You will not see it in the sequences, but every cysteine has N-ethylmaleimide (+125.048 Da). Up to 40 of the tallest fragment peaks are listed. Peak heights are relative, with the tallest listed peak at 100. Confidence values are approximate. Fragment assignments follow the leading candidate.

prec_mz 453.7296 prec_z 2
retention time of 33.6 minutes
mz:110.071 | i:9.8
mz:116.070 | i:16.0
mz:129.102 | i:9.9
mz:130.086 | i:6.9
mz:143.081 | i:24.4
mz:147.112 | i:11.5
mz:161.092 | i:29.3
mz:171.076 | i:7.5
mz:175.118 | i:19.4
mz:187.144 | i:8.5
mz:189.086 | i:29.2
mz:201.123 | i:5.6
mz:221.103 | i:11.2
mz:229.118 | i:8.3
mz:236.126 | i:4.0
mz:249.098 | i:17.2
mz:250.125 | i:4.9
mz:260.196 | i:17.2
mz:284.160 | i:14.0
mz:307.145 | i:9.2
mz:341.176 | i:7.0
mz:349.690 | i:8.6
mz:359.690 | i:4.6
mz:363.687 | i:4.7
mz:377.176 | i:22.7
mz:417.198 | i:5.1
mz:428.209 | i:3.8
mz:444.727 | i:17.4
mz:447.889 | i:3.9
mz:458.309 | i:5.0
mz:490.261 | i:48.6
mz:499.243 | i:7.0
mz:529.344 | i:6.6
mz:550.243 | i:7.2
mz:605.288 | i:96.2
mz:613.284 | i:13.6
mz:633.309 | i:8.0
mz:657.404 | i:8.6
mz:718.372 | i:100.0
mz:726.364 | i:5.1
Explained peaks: 161.092 a2 | 171.076 b2-H2O | 175.118 y1 | 189.086 b2 | 201.123 internal LS | 229.118 internal LD | 284.160 b3-H2O | 359.690 y6²⁺ | 377.176 y3 | 417.198 b4 | 444.727 precursor-H2O²⁺ | 490.261 y4 | 605.288 y5 | 718.372 y6
Assignment: STLDLSDR
Confidence in the match: near certain, 99%
PTMs: none
Calculated monoisotopic mass: 905.4454 Da
Precursor mass error: -0.9 ppm
Intensity explained: 63%
Cleavages seen: 5 of 7
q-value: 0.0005
Stretches of unproven order: S1-T2, S6-D7

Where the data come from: The study's record names Yarrowia lipolytica and Rhodotorula toruloides. Recorded for this sample: strain: IFO0880; material: cells; method: label-free data-dependent acquisition, Orbitrap Fusion Lumos. Proteolysis was carried out with trypsin. Fragment ions were generated by HCD.